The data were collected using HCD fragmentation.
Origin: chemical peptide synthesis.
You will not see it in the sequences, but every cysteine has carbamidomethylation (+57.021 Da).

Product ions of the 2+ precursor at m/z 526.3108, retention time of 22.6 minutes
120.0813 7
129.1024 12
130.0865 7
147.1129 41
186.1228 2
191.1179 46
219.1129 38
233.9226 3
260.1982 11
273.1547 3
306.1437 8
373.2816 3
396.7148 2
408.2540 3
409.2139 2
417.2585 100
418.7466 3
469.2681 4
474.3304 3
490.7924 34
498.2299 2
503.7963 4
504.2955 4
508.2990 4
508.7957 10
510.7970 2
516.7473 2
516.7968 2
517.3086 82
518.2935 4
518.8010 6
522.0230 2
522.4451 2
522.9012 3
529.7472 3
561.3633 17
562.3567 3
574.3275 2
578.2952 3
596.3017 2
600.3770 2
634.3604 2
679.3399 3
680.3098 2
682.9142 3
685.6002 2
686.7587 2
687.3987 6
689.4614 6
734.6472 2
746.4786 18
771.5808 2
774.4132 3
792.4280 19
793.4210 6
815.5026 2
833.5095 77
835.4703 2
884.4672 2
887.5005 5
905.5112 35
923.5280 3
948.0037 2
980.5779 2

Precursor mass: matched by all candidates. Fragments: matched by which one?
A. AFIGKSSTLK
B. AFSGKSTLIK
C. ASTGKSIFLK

Choice B, AFSGKSTLIK.

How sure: 99%
Assignments: 417.2585 (y8^2), 517.3086 (parent-H2O^2), 833.5095 (y8), 191.1179 (a2), 147.1129 (y1), 219.1129 (b2), 905.5112 (b9), 490.7924 (y9^2), 792.4280 (b8), 746.4786 (y7), 561.3633 (y5), 129.1024 (y1-H2O), 260.1982 (y2), 306.1437 (b3), 130.0865 (y1-NH3), 120.0813 (imm F), 689.4614 (y6), 887.5005 (b9-H2O), 408.2540 (y8-H2O^2), 373.2816 (y3), 273.1547 (internal SGK), 474.3304 (y4), 774.4132 (b8-H2O), 679.3399 (b7), 578.2952 (b6), 815.5026 (y8-H2O), 186.1228 (internal GK), 980.5779 (y9), 396.7148 (b8^2)